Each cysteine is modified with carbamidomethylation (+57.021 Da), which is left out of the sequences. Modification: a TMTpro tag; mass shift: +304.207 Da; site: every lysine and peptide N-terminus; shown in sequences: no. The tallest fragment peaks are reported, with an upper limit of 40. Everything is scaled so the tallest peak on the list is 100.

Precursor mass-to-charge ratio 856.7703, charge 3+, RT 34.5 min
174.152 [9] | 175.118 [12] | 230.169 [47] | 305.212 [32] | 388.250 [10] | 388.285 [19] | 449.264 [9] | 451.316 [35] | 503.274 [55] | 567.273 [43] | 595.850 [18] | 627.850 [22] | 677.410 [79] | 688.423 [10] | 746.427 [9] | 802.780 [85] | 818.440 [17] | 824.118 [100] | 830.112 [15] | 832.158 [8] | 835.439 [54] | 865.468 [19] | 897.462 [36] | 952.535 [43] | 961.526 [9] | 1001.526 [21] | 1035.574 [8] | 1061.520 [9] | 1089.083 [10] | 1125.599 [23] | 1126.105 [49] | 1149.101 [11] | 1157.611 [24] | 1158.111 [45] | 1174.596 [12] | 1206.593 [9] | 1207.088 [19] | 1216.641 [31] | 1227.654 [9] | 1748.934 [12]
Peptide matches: {"M[+15.9949]DPSAKPSASQS[+79.9663]PEK": 0.85}
Formula: C88[13C]21H182N21[15N]6O38PS | Matched intensity: 53% | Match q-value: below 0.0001 | From protein: Transcription factor SOX-11 (SOX11, P35716) | Residues: 126-140 | Taxon: Homo sapiens | Observed mass: 2567.289 Da
Interpreted peaks:
y1	451.316
y3	677.410
y13++	1001.526
b2	567.273
b6++	627.850
y4-H3PO4	746.427
y6-H3PO4	961.526
y9-H3PO4	1216.641
y13-H3PO4++	952.535
b2-CH4SO	503.274
b12-H3PO4++	897.462
precursor-H3PO4+++	824.118
precursor-CH4SO+++	835.439
internal PSAK	688.423
tag ion	305.212

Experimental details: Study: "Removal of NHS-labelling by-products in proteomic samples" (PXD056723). The study's record names Homo sapiens and Bos taurus. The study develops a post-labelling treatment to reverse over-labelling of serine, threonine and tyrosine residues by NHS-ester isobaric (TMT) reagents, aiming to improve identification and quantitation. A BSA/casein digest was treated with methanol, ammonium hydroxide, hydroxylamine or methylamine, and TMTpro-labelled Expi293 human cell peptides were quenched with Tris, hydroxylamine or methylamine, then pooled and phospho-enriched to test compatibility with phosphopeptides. Conditions of this sample: strain: Expi293; material: cell line tryptic peptides; treatment: pooled quench conditions; extract: phosphopeptide enriched (Zr IMAC); pooled channels: Tris, hydroxylamine, methylamine quench. The protein sample was treated with trypsin for digestion. Tandem mass spectra were obtained on Orbitrap Ascend by means of HCD fragmentation.